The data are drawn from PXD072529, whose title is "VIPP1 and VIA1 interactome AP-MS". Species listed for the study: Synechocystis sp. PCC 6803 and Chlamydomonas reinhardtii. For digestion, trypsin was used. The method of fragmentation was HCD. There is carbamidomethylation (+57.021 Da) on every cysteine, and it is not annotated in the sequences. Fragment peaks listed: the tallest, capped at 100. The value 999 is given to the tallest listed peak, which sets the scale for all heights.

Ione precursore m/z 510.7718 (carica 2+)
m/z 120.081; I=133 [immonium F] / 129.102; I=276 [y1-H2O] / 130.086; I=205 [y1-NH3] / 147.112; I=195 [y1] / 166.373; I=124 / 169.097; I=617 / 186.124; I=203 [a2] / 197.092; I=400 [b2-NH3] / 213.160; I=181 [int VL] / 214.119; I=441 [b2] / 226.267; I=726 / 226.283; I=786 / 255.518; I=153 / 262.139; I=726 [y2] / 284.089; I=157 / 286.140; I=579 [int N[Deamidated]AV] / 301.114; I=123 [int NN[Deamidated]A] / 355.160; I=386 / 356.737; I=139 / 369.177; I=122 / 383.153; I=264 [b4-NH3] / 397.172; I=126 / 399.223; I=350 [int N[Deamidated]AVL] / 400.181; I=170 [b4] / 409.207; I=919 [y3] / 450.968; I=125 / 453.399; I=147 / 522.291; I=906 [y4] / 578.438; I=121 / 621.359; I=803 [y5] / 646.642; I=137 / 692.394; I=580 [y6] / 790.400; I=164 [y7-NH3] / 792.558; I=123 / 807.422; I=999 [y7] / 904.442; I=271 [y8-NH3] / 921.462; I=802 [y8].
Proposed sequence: VNN[Deamidated]AVLFDK
Reliability: very strong
Next best: nothing close
PTMs: deamidation on N3; Formula: C46H73N11O15; Mass error: +0.3 ppm; Bonds covered: 8 of 8; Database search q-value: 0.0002; Protein: 40S ribosomal protein S25 (CHLRE_08g382500v5, A8IZ36); Species: Chlamydomonas reinhardtii